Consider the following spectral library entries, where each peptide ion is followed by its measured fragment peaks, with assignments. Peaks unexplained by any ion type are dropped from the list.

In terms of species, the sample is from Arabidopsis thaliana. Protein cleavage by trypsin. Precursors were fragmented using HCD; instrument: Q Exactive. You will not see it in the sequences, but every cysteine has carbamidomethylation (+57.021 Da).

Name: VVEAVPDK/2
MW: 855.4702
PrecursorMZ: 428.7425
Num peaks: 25
129.102 14 y1-18
130.086 5 y1-17
143.118 7 int(AV-28)
147.113 13 y1
171.113 3 int(AV)
171.149 83 a2
173.092 2 int(EA-28)
185.092 5 int(PD-28)
199.143 24 b2
201.088 6 int(EA)
201.123 14 int(VE-28)
213.087 7 int(PD)
229.117 7 int(VE)
244.129 2 y2-18
262.141 5 y2
300.156 10 int(VEA)
328.187 3 b3
341.183 6 y3-18
359.192 100 y3
399.222 2 b4
458.258 7 y4
529.296 12 y5
640.330 10 y6-18
658.340 45 y6
757.408 12 y7
Certainty: near certain